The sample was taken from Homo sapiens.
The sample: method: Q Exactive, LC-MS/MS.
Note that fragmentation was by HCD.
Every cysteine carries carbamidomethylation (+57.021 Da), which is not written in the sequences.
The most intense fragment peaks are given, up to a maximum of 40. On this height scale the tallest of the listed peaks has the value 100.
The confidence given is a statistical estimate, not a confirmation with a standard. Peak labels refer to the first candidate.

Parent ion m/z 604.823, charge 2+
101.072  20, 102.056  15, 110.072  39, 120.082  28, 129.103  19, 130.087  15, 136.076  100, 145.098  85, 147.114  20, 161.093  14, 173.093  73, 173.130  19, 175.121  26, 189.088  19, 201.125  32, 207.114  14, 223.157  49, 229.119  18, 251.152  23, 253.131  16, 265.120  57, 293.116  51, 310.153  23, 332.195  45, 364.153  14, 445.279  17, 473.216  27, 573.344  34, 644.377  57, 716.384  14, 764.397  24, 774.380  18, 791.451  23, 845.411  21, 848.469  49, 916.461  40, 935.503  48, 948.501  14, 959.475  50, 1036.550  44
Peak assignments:
147.114	y1 +K
332.195	y3 +GQ
445.279	y4 +I
573.344	y6 +GA
644.377	y7 +A
791.451	y8 +F
848.469	y9 +G
935.503	y10 +S
1036.550	y11 +T
173.093	b2 +TA
129.103	y1-H2O
130.087	y1-NH3
916.461	b11-H2O
145.098	a2
161.093	int(TS-CO)
189.088	int(TS)
101.072	Q immonium
120.082	F immonium
Putative IDs:
1) TATSGFAGAIGQK: 99%
Modified residues: none; Explained intensity: 49%; Protein match: Peroxisomal multifunctional enzyme type 2 (HSD17B4, P51659)